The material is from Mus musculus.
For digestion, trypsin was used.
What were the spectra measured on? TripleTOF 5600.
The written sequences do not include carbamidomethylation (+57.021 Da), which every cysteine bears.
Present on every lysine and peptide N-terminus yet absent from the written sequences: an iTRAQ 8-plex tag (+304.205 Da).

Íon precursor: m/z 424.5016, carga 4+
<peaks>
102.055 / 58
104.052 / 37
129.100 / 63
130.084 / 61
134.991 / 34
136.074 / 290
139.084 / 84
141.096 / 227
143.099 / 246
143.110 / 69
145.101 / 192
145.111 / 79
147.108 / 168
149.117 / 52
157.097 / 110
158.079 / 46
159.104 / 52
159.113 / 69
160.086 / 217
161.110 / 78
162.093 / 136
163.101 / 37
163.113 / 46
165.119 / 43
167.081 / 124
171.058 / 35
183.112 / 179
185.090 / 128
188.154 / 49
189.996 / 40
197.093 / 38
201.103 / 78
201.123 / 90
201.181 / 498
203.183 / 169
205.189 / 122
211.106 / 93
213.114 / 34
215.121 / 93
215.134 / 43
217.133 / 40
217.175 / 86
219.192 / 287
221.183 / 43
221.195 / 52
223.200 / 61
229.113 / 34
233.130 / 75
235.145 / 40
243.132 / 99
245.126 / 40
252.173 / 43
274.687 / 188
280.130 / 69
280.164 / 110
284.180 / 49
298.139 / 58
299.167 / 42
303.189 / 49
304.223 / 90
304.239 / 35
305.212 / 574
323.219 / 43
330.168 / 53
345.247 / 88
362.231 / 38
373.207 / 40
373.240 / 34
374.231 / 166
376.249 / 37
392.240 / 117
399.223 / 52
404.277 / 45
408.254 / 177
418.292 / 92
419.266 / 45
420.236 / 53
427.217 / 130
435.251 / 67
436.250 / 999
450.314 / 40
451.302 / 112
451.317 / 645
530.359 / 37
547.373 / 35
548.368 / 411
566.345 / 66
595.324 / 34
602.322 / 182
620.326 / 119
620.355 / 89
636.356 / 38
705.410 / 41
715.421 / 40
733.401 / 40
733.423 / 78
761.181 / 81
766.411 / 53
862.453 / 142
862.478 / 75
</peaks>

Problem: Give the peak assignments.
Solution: 451.317 [y1]; 548.368 [y2]; 274.687 [y2++]; 436.250 [b1]; 620.326 [b3]; 733.423 [b4]; 862.453 [b5]; 530.359 [y2-H2O]; 602.322 [b3-H2O]; 715.421 [b4-H2O]; 408.254 [a1]; 427.217 [internal-PSLE]; 102.055 [imm E]; 104.052 [imm M]; 305.212 [tag ion]

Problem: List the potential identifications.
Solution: MPSLEVSVPK
Match probability: 99%

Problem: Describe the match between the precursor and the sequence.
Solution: The calculated value is m/z 424.5047, and the resulting error is -7.4 ppm.

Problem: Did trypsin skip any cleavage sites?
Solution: Missed cleavages: none.